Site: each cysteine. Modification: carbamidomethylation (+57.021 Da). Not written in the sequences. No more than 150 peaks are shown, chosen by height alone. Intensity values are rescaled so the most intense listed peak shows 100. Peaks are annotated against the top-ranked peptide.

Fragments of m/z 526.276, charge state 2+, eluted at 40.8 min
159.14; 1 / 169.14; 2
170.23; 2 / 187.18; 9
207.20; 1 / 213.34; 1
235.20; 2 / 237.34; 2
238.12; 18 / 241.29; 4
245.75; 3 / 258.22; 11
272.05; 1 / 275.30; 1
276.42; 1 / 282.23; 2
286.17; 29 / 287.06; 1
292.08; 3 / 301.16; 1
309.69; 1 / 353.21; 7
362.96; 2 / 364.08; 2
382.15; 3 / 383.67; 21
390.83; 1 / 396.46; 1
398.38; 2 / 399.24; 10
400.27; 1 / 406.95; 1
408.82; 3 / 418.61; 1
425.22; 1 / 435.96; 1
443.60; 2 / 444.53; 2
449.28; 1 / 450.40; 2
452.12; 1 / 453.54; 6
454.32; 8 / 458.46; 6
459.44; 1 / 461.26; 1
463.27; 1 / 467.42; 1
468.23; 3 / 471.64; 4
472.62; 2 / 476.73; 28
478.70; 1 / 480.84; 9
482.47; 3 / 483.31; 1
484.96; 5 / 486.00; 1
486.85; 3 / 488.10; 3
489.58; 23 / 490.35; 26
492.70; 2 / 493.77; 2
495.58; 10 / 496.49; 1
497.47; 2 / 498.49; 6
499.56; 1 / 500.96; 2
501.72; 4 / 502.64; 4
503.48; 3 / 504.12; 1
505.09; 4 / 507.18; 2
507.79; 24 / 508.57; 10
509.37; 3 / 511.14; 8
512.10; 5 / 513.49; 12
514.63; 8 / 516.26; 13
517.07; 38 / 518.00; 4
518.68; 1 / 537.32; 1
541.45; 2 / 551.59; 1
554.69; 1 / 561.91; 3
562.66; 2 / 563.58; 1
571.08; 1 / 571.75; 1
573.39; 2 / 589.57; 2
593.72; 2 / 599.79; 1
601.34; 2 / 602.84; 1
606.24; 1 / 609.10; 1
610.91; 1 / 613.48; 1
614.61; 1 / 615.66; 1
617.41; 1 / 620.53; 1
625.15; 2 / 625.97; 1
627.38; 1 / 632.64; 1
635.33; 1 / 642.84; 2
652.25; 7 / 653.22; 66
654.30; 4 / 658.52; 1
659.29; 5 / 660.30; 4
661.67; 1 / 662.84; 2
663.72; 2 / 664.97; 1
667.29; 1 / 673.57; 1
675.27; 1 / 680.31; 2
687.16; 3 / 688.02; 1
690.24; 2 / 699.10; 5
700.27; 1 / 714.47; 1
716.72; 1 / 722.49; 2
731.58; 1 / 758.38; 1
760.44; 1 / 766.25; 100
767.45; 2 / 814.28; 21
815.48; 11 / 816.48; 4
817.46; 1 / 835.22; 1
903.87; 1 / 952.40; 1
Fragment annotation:
  238.12 y2
  258.22 a2
  286.17 b2
  353.21 y3
  383.67 y6^2
  399.24 b3
  400.27 b3+i
  476.73 y7^2
  490.35 y4
  517.07 precursor-H2O^2
  653.22 y5
  654.30 y5+i
  766.25 y6
  814.28 b6
Likeliest peptide: VWLYHDGR(+6)
Match confidence: secure
Share of listed intensity explained: 50%
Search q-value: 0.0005
From protein: Carnitine O-palmitoyltransferase 1, liver isoform (Cpt1a, P97742)
Protein positions: 345-352
Neutral mass: 1050.537 Da
Residues whose order the peaks leave open: G7-R8

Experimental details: Organism(s): Mus musculus. The sample: strain: TtT/GF; material: cultured cells; silac mix: vehicle (light) and SB431542 TGFβ receptor I inhibitor (heavy); fraction: fraction 15. The peptides result from digestion with trypsin. Instrument used: LTQ Orbitrap. Fragments were measured at unit resolution, so match them within 0.5 m/z.